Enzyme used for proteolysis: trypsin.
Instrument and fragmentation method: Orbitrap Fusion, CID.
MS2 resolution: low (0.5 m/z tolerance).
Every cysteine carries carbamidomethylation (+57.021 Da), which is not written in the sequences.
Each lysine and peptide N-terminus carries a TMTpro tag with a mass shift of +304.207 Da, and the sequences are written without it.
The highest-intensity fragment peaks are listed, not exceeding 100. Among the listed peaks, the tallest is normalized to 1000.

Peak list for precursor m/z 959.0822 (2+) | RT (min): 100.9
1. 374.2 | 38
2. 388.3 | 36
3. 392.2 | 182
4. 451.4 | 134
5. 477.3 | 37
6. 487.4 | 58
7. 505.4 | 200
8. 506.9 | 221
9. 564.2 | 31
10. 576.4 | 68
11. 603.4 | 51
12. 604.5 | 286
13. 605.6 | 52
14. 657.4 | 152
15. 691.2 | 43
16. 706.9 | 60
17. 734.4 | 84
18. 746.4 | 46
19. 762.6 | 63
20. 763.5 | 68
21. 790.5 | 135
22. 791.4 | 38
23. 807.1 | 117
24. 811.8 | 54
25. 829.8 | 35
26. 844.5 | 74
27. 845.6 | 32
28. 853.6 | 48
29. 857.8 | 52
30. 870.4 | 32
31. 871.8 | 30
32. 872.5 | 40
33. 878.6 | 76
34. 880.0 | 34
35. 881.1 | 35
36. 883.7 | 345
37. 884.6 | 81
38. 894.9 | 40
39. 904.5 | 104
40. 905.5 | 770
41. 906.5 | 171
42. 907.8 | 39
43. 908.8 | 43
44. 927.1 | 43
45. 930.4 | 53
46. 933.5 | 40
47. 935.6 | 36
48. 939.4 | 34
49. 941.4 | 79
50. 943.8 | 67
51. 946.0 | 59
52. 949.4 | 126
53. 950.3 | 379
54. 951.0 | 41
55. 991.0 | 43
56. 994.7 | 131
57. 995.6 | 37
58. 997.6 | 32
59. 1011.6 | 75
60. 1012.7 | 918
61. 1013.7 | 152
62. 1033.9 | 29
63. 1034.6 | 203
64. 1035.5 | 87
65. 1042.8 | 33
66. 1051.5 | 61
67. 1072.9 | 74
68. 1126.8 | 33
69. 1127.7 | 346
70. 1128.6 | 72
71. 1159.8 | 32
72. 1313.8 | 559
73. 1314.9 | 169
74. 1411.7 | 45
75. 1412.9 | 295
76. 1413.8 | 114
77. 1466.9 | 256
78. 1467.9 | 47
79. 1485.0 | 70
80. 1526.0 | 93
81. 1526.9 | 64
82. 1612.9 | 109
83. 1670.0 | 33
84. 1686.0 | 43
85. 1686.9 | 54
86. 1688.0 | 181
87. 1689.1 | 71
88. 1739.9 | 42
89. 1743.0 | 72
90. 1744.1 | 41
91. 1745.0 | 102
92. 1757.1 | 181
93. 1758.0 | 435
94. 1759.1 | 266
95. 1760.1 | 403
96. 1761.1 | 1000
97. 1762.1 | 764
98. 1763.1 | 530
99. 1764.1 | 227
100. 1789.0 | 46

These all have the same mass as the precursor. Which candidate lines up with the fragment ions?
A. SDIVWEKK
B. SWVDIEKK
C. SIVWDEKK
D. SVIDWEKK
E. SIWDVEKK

Best fit: C
Matched fragment ions of the b and y series: 11 for A, 10 for B, 19 for C, 13 for D and 14 for E.

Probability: 99%
Assigned peaks: {"1012.7": "y3", "905.5": "b5", "1313.8": "y5", "950.3": "p-H2O++", "1127.7": "y4", "883.7": "y2", "1412.9": "y6", "604.5": "b3", "1466.9": "b7", "1034.6": "b6", "505.4": "b2", "392.2": "b1", "906.5": "b5 13C", "1314.9": "y5 13C", "657.4": "y5++", "1013.7": "y3 13C", "790.5": "b4", "451.4": "y1", "994.7": "y3-H2O", "1413.8": "y6 13C", "1526.0": "y7", "1035.5": "b6 13C", "884.6": "y2 13C", "1128.6": "y4 13C", "763.5": "y7++", "576.4": "a3", "1526.9": "y7 13C", "706.9": "y6++", "487.4": "b2-H2O", "605.6": "b3 13C", "1467.9": "b7 13C", "791.4": "b4 13C"}